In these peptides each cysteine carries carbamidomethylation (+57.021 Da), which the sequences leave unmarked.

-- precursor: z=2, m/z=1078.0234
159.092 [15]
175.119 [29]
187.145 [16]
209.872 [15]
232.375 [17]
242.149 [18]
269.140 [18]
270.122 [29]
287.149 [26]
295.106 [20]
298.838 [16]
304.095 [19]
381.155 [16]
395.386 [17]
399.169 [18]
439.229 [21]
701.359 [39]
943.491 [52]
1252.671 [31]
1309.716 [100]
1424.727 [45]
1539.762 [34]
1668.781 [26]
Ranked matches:
#1 QWTAEDN[Deamidated]GPLVLEYVTYR (secure)
PTMs: deamidation on N7
Molecular formula: C98H143N23O32
Intensity explained: 69%
Cleavages seen: 9 of 17
Protein match: Pyruvate dehydrogenase E1 component subunit alpha (MMYC01_201181, A0A175WGA1)
Taxon: Madurella mycetomatis
Residues whose order the peaks leave open: Q1-A4, P9-V11, L12-E13, Y14-V15, T16-Y17
Marked peaks:
immonium W: 159.092
y1: 175.119
a2: 287.149
b3-NH3: 399.169
y3: 439.229
y5: 701.359
y7: 943.491
y10: 1252.671
y11: 1309.716
y12: 1424.727
y13: 1539.762
y14: 1668.781

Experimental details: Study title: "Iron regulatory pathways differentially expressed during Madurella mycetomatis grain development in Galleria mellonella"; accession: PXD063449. Organism(s): Madurella mycetomatis. Sample conditions: strain: MM55; material: mycelia; treatment: iron limitation; time: 7 days; medium: iron-deplete yeast nitrogen base with glucose and glutamine, pH 6.5; extract: SDS lysate, FASP tryptic digest. The sample was digested using trypsin. The instrument in this experiment was Q Exactive; ions were fragmented by HCD.